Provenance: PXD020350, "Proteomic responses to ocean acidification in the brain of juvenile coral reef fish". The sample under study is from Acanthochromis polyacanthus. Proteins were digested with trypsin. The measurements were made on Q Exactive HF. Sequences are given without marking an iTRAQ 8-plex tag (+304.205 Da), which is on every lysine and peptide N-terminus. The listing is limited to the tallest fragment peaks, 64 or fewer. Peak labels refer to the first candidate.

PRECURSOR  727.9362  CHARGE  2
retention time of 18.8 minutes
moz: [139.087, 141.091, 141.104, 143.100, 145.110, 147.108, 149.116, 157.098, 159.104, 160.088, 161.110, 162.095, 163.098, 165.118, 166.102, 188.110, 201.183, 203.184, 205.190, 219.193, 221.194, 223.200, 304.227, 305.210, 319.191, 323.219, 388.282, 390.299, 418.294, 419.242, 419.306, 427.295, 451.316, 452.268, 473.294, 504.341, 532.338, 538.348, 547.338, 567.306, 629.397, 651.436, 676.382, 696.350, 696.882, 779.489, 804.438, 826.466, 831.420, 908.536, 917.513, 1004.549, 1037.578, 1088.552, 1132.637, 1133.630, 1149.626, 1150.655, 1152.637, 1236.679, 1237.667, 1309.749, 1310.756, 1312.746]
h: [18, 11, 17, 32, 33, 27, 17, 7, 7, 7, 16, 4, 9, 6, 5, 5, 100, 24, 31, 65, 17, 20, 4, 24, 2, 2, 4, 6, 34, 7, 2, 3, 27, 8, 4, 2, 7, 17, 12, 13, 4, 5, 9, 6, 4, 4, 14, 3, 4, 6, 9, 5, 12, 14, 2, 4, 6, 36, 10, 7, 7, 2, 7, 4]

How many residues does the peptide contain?
It contains 7 residues.

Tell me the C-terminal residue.
K, that is, lysine.

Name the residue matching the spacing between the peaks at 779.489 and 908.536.
Delta = 129.047; match: glutamate (E) (residue mass 129.043).

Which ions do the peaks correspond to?
418.294	b1
451.316	y1
305.210	intact tag
538.348	y2
804.438	b4
547.338	b2
1037.578	y6
676.382	b3
917.513	b5
390.299	a1
908.536	y5
1004.549	b6
651.436	y3
779.489	y4

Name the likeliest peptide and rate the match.
LEEQISK (high)

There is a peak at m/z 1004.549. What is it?
At m/z 1004.549: b6, corresponding to the first 6 residues (LEEQIS), charge 1+.

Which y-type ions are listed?
y1, y2, y3, y4, y5 and y6.